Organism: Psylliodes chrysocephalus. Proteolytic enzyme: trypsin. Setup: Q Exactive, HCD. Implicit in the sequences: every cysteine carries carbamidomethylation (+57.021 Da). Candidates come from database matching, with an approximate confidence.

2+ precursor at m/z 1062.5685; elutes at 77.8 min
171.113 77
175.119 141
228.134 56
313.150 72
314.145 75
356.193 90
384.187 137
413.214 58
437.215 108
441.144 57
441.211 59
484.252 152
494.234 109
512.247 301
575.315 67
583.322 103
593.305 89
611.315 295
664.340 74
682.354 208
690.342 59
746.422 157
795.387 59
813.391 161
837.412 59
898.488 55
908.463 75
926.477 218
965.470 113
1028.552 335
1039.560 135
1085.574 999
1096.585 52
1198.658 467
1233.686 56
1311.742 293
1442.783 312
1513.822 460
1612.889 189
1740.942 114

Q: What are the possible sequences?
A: PTGGAGAVAMLIGPNAPLVFDR - 99%

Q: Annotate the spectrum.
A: y10 at 1085.574, y11 at 1198.658, y14 at 1513.822, y9 at 1028.552, y13 at 1442.783, b7 at 512.247, b8 at 611.315, y12 at 1311.742, b11 at 926.477, b9 at 682.354, y15 at 1612.889, b10 at 813.391, y6 at 746.422, a7 at 484.252, y1 at 175.119, b5 at 384.187, b12 at 1039.560, y17 at 1740.942, b7-18 at 494.234, y3 at 437.215, a8 at 583.322, a5 at 356.193, b8-18 at 593.305, a2 at 171.113, b11-18 at 908.463, b9-18 at 664.340, b4 at 313.150, b10-18 at 795.387, b6 at 441.211, a6 at 413.214, a3 at 228.134, a11 at 898.488, b13 at 1096.585

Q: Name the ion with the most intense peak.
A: That peak, m/z 1085.574, is y10: the last 10 residues (GPNAPLVFDR), charge 1+.

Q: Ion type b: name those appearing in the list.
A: b4, b5, b6, b7, b8, b9, b10, b11, b12 and b13.

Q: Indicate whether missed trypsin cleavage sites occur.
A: Count: 0.

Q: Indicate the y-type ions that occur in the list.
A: y1, y3, y6, y9, y10, y11, y12, y13, y14, y15 and y17.